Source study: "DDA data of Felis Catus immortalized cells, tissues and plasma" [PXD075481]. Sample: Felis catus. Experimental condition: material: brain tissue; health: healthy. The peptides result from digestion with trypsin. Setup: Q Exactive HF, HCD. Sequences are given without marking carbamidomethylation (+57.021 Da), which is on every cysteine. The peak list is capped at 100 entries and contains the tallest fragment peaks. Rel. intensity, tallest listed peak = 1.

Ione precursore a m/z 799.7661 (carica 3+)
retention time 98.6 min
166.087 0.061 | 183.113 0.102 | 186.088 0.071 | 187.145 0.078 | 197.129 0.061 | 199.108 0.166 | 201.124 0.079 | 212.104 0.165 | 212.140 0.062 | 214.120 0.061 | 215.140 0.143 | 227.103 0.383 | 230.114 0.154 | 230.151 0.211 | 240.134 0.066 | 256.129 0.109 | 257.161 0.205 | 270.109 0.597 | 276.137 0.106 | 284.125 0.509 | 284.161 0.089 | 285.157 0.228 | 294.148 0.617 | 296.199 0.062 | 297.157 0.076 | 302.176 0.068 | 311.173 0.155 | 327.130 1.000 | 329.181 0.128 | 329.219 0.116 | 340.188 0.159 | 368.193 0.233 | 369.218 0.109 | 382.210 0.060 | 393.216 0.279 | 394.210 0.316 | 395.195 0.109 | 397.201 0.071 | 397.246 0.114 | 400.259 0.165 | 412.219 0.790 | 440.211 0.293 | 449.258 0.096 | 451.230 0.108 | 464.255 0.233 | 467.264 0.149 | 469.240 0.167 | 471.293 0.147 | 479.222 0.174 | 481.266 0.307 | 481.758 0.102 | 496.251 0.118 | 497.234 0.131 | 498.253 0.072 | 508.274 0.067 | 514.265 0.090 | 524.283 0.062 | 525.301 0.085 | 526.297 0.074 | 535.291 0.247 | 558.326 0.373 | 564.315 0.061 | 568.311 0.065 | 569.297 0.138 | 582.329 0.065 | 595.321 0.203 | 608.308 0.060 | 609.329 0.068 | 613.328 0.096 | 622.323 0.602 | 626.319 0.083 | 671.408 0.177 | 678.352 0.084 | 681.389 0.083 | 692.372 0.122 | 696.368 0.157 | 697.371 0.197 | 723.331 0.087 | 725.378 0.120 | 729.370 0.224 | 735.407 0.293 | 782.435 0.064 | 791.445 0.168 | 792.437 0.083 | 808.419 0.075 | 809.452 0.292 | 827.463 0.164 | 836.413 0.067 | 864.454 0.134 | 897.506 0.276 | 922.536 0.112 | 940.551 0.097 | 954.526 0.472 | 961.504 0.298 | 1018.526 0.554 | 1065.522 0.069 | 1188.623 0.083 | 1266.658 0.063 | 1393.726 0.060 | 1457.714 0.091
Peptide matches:
1) AGGVQTVTLIPGDGIGPEISAAVM(+15.99)K	0.99
Intensity explained: 64%; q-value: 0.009; Termini: one end was not made by the enzyme
Fragment matches: b3 (186.088) | SAA-H2O internal (212.104) | GGV internal (214.120) | SAA internal (230.114) | y2-CH4SO (230.151) | a4 (257.161) | PGD internal (270.109) | y2-H2O (276.137) | GPE internal (284.125) | b4 (285.157) | y2 (294.148) | VQT-H2O internal (311.173) | PGDG internal (327.130) | VQT internal (329.181) | y3-CH4SO (329.219) | PEI internal (340.188) | y3 (393.216) | y4-CH4SO (400.259) | PGDGI internal (440.211) | y4 (464.255) | y5-CH4SO (471.293) | b6-H2O (496.251) | b6-NH3 (497.234) | PEISA internal (498.253) | b6 (514.265) | y5 (535.291) | y6-CH4SO (558.326) | PEISAA internal (569.297) | b7-H2O (595.321) | b7 (613.328) | y6 (622.323) | y7-CH4SO (671.408) | b8-H2O (696.368) | y15-CH4SO++ (697.371) | y15++ (729.370) | y7 (735.407) | b9-H2O (809.452) | b9 (827.463) | y8 (864.454) | y9-CH4SO (897.506) | b10-H2O (922.536) | b10 (940.551) | y10-CH4SO (954.526) | y9 (961.504) | y10 (1018.526) | y12 (1188.623) | b14 (1266.658) | y15-CH4SO (1393.726)